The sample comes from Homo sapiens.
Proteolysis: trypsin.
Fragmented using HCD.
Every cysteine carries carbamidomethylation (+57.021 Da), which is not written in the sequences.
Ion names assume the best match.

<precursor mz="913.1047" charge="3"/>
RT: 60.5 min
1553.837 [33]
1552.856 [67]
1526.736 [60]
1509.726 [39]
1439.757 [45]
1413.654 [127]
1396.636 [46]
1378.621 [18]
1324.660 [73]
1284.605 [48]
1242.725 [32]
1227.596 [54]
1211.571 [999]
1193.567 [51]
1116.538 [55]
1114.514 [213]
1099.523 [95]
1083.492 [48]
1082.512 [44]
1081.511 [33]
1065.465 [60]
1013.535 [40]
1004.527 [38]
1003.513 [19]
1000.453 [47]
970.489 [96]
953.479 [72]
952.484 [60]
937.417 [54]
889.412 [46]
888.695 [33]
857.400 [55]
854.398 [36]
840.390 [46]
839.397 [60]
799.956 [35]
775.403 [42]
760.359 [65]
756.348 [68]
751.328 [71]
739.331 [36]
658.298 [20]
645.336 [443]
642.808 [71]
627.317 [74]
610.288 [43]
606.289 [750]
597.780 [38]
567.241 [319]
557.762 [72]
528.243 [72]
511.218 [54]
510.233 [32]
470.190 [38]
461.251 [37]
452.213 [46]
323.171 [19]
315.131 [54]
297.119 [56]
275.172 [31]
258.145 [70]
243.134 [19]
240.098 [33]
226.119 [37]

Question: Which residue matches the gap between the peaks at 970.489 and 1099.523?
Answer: Spacing 129.034 -> glutamate (E), residue mass 129.043.

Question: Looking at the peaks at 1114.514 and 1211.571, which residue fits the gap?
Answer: The gap is 97.057, which matches proline (P), residue mass 97.053.

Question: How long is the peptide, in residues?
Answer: 25 residues in total.

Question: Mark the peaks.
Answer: 226.12 (int PQ) | 243.13 (int LE) | 258.15 (y2-NH3) | 275.17 (y2) | 297.12 (int EQG-H2O) | 315.13 (int EQG) | 323.17 (y5²⁺) | 452.21 (int PPQE) | 461.25 (y3) | 470.19 (int PQED) | 510.23 (b6-H2O) | 511.22 (b6-NH3) | 528.24 (b6) | 557.76 (y9²⁺) | 567.24 (int PPQED) | 597.78 (y10-NH3²⁺) | 606.29 (y10²⁺) | 610.29 (b7-NH3) | 627.32 (b7) | 645.34 (y5) | 739.33 (b8-NH3) | 756.35 (b8) | 760.36 (y6) | 839.40 (b9-H2O) | 857.40 (b9) | 889.41 (y7) | 952.48 (b10-H2O) | 953.48 (b10-H2O 13C) | 970.49 (b10) | 1000.45 (y8-NH3) | 1081.51 (b11-H2O) | 1082.51 (b11-NH3) | 1099.52 (b11) | 1114.51 (y9) | 1193.57 (y10-H2O) | 1211.57 (y10) | 1227.60 (b12) | 1284.61 (b13) | 1324.66 (y11) | 1396.64 (b14-NH3) | 1413.65 (b14) | 1509.73 (b15-NH3) | 1526.74 (b15)

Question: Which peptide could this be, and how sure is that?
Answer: VGANGEVETLEQGELPPQEDPSWQK (0.99)

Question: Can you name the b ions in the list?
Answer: b6, b7, b8, b9, b10, b11, b12, b13, b14 and b15.

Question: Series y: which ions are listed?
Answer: y2, y3, y5, y6, y7, y9, y10 and y11.

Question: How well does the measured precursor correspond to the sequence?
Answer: The error is +1.6 ppm, given a calculated m/z of 913.1032.